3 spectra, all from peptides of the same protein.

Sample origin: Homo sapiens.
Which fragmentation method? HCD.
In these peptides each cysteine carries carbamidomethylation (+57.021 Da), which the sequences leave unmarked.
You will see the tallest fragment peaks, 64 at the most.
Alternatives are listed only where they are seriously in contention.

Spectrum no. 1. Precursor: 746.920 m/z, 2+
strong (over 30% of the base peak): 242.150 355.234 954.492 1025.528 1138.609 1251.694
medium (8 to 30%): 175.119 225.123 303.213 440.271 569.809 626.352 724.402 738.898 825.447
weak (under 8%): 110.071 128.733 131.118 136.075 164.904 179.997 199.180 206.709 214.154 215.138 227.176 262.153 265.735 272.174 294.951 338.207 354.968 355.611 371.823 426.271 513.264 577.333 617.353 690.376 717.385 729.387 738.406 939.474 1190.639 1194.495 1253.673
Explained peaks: 175.119 y_1 +R; 303.213 y_2 +K; 440.271 y_3 +H; 577.333 y_4 +H; 724.402 y_5 +F; 825.447 y_6 +T; 954.492 y_7 +E; 1025.528 y_8 +A; 513.264 y_8(2+); 1138.609 y_9 +L; 569.809 y_9(2+); 1251.694 y_10 +L; 626.352 y_10(2+); 690.376 y_11(2+) +Q; 242.150 b_2 +LQ; 355.234 b_3 +L; 1190.639 b_10; 617.353 y_10-H2O(2+); 225.123 b_2-NH3; 338.207 b_3-NH3; 214.154 a_2; 738.406 precursor-NH3(2+); 199.180 internal LL-CO; 227.176 internal LL; 426.271 internal QLLA; 110.071 H immonium
Top candidate: LQLLAETFHHKR
Posterior probability: 90%

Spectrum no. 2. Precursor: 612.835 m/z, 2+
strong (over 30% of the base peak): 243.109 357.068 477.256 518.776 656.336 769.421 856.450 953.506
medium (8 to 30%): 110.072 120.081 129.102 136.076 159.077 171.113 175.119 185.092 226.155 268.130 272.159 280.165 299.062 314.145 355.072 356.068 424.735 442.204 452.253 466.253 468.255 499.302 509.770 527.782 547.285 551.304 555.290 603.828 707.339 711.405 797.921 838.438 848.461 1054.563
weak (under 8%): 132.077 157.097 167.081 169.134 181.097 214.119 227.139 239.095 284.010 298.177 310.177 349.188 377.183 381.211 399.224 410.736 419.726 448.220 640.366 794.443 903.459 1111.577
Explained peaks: 243.109 y_2 +HS; 314.145 y_3 +A; 442.204 y_4 +Q; 555.290 y_5 +L; 656.336 y_6 +T; 769.421 y_7 +L; 856.450 y_8 +S; 953.506 y_9 +P; 477.256 y_9(2+); 1054.563 y_10 +T; 527.782 y_10(2+); 1111.577 y_11 +G; 171.113 b_2 +LG; 272.159 b_3 +T; 838.438 y_8-H2O; 419.726 y_8-H2O(2+); 468.255 y_9-H2O(2+); 518.776 y_10-H2O(2+); 547.285 y_11-H2O(2+); 551.304 b_11-H2O(2+); 603.828 precursor-H2O(2+); 157.097 internal PS-CO; 159.077 internal GT; 167.081 internal PS-H2O; 185.092 internal PS; 280.165 internal PSL-H2O; 298.177 internal PSL; 399.224 internal TPSL; 640.366 internal PSLTLQ; 110.072 H immonium
Top candidate: LGTPSLTLQAHS
Posterior probability: 99%

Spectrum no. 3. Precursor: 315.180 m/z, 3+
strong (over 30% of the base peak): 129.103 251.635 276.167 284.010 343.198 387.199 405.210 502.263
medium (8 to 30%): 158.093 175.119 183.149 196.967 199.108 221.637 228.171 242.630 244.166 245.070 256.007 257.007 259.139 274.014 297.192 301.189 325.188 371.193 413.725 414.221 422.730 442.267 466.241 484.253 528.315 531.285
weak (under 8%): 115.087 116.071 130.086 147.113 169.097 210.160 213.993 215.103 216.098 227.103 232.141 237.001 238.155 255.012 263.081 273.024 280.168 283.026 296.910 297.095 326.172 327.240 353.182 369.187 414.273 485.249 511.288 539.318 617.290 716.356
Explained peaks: 175.119 y_1 +R; 276.167 y_2 +T; 405.210 y_3 +E; 502.263 y_4 +P; 251.635 y_4(2+); 617.290 y_5 +D; 716.356 y_6 +V; 422.730 y_7(2+) +K; 228.171 b_2 +VK; 327.240 b_3 +V; 442.267 b_4 +D; 221.637 b_4(2+); 539.318 b_5 +P; 158.093 y_1-NH3; 259.139 y_2-NH3; 387.199 y_3-H2O; 484.253 y_4-H2O; 242.630 y_4-H2O(2+); 413.725 y_7-H2O(2+); 414.221 y_7-NH3(2+); 210.160 b_2-H2O; 326.172 b_6-NH3(2+); 414.273 a_4; 199.108 internal PE-CO; 215.103 internal VD; 227.103 internal PE; 343.198 internal KVD
Top candidate: VKVDPETR
Posterior probability: 99%

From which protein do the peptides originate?
tRNA (34-2'-O)-methyltransferase regulator WDR6 (WDR6, Q9NNW5).

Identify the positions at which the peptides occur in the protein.
VKVDPETR (854-861), LQLLAETFHHKR (900-911), LGTPSLTLQAHS (969-980).

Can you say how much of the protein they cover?
Out of 1121 residues, 32; that is 3%.